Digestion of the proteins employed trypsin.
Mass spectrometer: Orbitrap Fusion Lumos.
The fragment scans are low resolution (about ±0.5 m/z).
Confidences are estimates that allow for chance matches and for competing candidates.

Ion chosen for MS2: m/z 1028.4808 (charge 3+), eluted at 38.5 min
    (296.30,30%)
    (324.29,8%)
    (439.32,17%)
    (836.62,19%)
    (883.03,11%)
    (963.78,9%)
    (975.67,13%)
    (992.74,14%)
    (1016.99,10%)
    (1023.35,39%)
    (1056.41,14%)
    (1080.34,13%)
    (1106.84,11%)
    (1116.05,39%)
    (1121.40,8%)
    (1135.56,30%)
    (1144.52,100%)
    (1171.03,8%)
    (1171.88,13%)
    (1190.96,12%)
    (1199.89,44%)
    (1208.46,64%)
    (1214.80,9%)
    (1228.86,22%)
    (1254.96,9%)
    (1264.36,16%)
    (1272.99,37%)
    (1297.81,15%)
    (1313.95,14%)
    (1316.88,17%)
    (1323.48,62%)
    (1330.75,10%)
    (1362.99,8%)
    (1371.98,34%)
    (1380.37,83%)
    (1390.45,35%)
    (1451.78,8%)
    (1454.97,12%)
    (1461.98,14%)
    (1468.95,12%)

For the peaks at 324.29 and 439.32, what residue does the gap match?
A residue mass of 115.03, that of aspartate (D), matches the observed gap of 115.03.

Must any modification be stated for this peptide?
Yes, it has carbamidomethylation on C1.

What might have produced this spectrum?
C[Carbamidomethyl]YDTEQGPAIFRWEEHLDRLFDSAK (prob. 99%)

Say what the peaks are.
  1144.52 y19²⁺
  1208.46 y20²⁺
  1323.48 y22²⁺
  1116.05 y18²⁺
  1272.99 y21²⁺
  1390.45 b22²⁺
  1371.98 y23-H2O²⁺
  296.30 a2
  1135.56 b10
  836.62 y7
  439.32 b3
  1106.84 y18-H2O²⁺
  1330.75 y11
  324.29 b2